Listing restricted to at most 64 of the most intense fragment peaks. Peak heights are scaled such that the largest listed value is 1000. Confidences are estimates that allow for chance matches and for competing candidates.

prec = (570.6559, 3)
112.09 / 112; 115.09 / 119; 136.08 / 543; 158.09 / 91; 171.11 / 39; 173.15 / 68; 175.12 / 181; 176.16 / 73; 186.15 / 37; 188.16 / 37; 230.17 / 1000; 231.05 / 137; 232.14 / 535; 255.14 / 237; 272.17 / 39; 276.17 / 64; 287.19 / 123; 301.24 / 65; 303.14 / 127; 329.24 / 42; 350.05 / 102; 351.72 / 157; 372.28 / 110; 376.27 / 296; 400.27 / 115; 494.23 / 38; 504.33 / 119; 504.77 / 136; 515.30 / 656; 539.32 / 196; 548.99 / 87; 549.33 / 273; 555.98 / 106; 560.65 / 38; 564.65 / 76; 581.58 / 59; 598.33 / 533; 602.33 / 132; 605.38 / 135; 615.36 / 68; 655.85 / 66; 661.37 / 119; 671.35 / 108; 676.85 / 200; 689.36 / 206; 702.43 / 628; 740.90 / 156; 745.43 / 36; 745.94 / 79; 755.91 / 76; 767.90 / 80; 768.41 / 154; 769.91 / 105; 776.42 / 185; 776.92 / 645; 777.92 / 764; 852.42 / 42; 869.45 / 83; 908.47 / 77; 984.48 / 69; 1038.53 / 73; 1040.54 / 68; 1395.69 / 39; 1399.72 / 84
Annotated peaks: 376.27 is y_1 | 504.33 is y_2 | 605.38 is y_3 | 702.43 is y_4 | 351.72 is y_4(2+) | 598.33 is y_8(2+) | 655.85 is y_9(2+) | 287.19 is b_1 | 400.27 is b_2 | 515.30 is b_3 | 602.33 is b_4 | 689.36 is b_5 | 852.42 is b_6 | 504.77 is b_7(2+) | 671.35 is b_5-H2O | 372.28 is a_2 | 564.65 is precursor-H2O(3+) | 494.23 is int(SSYR) | 112.09 is imm. R-NH3 | 136.08 is imm. Y | 230.17 is cleaved tag
Rank 1: [+229.1629]-GIDSSYRPTQK[+229.1629]
Probability: 99%
Other possibilities: -
Molecular formula: C69[13C]8H126N18[15N]2O23
Theoretical neutral mass: 1708.9514 Da
Matched intensity: 47%
From protein: Integrator complex subunit 12 (Ints12, Q9D168)
Residues: 42-52
Organism: Mus musculus
Order not fixed by the main ion series: none

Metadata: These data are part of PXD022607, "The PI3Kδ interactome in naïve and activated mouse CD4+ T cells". Species sampled: Mus musculus. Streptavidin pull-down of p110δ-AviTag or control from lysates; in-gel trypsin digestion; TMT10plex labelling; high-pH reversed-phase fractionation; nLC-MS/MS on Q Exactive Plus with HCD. The proteins had been digested by trypsin. The fragmentation method was HCD, and the measurements were made on Q Exactive Plus.